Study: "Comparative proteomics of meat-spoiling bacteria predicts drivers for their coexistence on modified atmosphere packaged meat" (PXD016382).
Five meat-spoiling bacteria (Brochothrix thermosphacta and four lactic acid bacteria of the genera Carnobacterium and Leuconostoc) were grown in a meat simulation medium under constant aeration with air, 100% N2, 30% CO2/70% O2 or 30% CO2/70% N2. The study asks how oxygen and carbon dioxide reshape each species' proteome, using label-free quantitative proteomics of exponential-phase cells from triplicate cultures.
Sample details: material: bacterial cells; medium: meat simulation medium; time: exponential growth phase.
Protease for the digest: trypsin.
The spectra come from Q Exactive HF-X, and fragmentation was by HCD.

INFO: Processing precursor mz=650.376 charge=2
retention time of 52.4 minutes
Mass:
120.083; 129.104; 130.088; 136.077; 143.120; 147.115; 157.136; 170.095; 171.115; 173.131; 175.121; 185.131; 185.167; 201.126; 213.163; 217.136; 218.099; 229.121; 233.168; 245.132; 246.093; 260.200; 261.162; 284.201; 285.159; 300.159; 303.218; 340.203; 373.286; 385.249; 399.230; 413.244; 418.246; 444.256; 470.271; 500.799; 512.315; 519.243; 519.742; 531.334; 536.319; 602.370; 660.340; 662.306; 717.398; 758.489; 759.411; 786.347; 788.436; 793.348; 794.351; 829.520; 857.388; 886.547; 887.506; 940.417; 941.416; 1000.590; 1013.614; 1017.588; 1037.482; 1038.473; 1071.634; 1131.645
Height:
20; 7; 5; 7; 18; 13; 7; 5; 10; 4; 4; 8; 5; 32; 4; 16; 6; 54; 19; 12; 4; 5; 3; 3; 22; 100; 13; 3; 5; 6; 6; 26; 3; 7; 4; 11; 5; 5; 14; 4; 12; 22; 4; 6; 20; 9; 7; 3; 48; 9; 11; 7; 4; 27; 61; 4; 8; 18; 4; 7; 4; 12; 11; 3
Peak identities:
147.115: y1 +K
303.218: y2 +R
418.246: y3 +D
531.334: y4 +L
602.370: y5 +A
717.398: y6 +D
788.436: y7 +A
887.506: y8 +V
444.256: y8++
1000.590: y9 +I
500.799: y9++
1071.634: y10 +A
536.319: y10++
229.121: b2 +DL
300.159: b3 +A
413.244: b4 +I
512.315: b5 +V
129.104: y1-H2O
130.088: y1-NH3
201.126: a2
385.249: a4
157.136: LA-CO internal
185.131: LA internal
185.167: IV-CO internal
213.163: IV internal
284.201: AIV internal
399.230: IVAD internal
ID: DLAIVADALDRK
ID confidence: 99%
Molecular formula: C56H98N16O19
Bond coverage: 10 of 11
Measured neutral mass: 1298.737 Da
Stretches of unproven order: D1-L2
Likely also present: GINMGAANSILIK (2+, m/z 651.37): b2 171.115, y2 260.200, b3 285.159, y3 373.286, y7 758.489, y8 829.520, y9 886.547, y10 1017.588